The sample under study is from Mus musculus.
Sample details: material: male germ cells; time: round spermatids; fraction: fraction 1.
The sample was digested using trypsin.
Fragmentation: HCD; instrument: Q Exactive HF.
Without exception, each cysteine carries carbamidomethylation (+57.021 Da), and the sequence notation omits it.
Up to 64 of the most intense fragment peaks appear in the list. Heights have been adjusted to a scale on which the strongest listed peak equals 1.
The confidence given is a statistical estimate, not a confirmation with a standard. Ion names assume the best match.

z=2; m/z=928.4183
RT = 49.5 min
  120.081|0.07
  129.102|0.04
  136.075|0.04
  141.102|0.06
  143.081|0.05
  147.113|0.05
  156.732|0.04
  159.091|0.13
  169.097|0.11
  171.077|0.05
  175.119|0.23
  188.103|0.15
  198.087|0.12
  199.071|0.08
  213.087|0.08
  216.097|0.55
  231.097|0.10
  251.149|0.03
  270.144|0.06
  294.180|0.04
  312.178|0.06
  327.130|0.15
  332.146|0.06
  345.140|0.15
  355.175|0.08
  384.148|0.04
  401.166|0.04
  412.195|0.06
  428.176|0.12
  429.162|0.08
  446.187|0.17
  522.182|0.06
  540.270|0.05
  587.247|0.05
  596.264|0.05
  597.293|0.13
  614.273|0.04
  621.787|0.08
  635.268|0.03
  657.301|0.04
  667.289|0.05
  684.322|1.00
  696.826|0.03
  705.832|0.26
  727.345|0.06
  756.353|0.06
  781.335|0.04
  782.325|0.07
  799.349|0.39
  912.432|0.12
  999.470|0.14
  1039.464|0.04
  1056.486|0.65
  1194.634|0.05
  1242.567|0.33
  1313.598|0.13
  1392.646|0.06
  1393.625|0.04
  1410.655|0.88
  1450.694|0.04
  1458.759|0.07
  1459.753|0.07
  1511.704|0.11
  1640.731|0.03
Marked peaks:
- 175.12: y1 +R
- 312.18: y2 +H
- 540.27: y4 +PM
- 597.29: y5 +G
- 684.32: y6 +S
- 799.35: y7 +N[+0.9840]
- 912.43: y8 +L
- 999.47: y9 +S
- 1056.49: y10 +G
- 1242.57: y11 +W
- 621.79: y11(2+)
- 1313.60: y12 +A
- 657.30: y12(2+)
- 1410.66: y13 +P
- 705.83: y13(2+)
- 1511.70: y14 +T
- 756.35: y14(2+)
- 1640.73: y15 +E
- 216.10: b2 +NT
- 345.14: b3 +E
- 446.19: b4 +T
- 614.27: b6 +PA
- 781.34: y7-H2O
- 782.33: y7-NH3
- 1039.46: y10-NH3
- 1392.65: y13-H2O
- 1393.63: y13-NH3
- 696.83: y13-H2O(2+)
- 198.09: b2-H2O
- 199.07: b2-NH3
- 327.13: b3-H2O
- 428.18: b4-H2O
- 429.16: b4-NH3
- 596.26: b6-H2O
- 188.10: a2
- 141.10: int PA-CO
- 169.10: int PA
- 213.09: int TE-H2O
- 231.10: int TE
- 270.14: int TPA
- 332.15: int TET
- 355.18: int PAW
- 412.20: int PAWG
- 159.09: Imm-W
Likeliest peptide: NTETPAWGSLN[+0.9840]SGPMHR (near certain, 99%)
Chemical formula: C78H118N24O27S | Intensity explained: 88% | Source protein: Nuclear pore complex protein Nup50 (Nup50l, Q3V2K7) | Position in protein: 254-270 | Order taken from the database: N1-T2, P14-M15